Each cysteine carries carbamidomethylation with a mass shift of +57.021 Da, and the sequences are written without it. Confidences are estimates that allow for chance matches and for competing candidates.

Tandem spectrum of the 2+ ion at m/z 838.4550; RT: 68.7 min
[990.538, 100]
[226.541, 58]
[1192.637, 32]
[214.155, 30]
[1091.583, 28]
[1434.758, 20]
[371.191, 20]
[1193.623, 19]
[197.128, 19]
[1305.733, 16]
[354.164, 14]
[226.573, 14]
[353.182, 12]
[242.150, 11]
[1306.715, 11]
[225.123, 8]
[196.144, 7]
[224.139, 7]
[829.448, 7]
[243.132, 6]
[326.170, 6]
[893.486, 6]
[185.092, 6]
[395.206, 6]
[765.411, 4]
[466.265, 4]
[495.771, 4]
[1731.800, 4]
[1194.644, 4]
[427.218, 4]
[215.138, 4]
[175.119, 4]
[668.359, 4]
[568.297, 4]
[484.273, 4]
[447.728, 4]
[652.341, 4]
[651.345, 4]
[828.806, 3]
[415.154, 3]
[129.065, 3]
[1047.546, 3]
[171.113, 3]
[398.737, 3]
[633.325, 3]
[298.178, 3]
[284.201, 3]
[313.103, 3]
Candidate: QIELTTPGAGTLVGYR
Confidence: very high, 99%
Molecular formula: C74H122N20O24; Theoretical neutral mass: 1674.8941 Da; Share of listed intensity explained: 69%; Cleavages seen: 9 of 15; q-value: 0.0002; Precursor neutral mass: 1674.895 Da
What each peak is: 129.065 internal GA; 175.119 y1; 197.128 internal LT-H2O; 214.155 a2; 215.138 internal LT; 224.139 b2-H2O; 225.123 b2-NH3; 242.150 b2; 243.132 internal IE; 353.182 b3-H2O; 354.164 b3-NH3; 371.191 b3; 395.206 y3; 466.265 b4-H2O; 484.273 b4; 495.771 y10²⁺; 568.297 b5-NH3; 668.359 b6-H2O; 765.411 y7; 829.448 parent-H2O²⁺; 893.486 y9; 990.538 y10; 1091.583 y11; 1192.637 y12; 1305.733 y13; 1434.758 y14

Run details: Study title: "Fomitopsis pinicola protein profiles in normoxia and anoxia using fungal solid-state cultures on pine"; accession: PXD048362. Taxon: Fomitopsis pinicola. The protease used was trypsin. Instrument: Orbitrap Exploris 480.